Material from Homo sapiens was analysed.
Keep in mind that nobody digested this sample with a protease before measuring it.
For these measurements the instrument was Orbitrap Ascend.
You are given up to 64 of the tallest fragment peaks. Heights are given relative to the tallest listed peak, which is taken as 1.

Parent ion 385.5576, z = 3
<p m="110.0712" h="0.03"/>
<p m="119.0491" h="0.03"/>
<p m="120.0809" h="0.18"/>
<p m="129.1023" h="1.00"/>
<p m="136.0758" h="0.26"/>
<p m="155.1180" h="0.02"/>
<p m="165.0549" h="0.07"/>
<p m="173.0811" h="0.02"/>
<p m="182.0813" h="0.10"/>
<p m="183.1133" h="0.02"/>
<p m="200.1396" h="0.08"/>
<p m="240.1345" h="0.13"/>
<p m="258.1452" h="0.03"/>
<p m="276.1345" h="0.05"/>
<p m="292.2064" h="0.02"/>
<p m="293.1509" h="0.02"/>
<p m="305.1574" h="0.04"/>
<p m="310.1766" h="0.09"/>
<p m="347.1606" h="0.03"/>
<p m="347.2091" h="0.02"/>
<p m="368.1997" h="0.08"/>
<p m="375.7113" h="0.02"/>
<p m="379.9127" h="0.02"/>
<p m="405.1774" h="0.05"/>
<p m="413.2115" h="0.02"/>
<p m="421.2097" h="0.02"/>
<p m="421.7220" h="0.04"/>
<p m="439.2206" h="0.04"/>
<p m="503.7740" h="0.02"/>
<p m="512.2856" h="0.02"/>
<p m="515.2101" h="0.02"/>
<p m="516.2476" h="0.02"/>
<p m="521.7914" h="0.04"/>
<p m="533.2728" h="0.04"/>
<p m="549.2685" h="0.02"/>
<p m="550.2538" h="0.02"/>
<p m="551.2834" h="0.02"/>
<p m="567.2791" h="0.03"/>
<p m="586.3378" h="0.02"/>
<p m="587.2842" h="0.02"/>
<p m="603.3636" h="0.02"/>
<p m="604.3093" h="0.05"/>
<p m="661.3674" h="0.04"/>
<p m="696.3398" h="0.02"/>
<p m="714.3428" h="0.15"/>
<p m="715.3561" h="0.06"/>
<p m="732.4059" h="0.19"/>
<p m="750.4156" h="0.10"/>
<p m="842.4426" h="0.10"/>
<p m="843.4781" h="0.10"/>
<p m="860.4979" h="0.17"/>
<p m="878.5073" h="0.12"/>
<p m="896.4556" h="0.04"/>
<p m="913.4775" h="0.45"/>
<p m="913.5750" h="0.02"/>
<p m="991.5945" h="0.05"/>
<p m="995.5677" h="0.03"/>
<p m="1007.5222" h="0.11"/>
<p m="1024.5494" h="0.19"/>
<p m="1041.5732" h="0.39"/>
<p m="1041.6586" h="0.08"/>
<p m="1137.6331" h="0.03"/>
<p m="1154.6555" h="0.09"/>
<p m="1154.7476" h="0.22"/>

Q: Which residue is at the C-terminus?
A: It is tyrosine (Y).

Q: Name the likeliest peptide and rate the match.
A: IKAKFQEKY
Posterior probability: 99%

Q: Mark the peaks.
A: imm. F (120.0809), imm. Y (136.0758), y1 (182.0813), y2-NH3 (293.1509), y2 (310.1766), AKF internal (347.2091), FQE internal (405.1774), y6-NH3 2+ (413.2115), y3-H2O (421.2097), y6 2+ (421.7220), y3 (439.2206), y8-H2O 2+ (512.2856), KFQE internal (533.2728), y4-H2O (549.2685), y4-NH3 (550.2538), y4 (567.2791), y5-H2O (696.3398), y5 (714.3428), y6 (842.4426), y7-NH3 (896.4556), y7 (913.4775), y8-NH3 (1024.5494), y8 (1041.5732), parent (1154.6555)

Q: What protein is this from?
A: Annexin A13 (ANXA13, P27216), residues 283 to 291.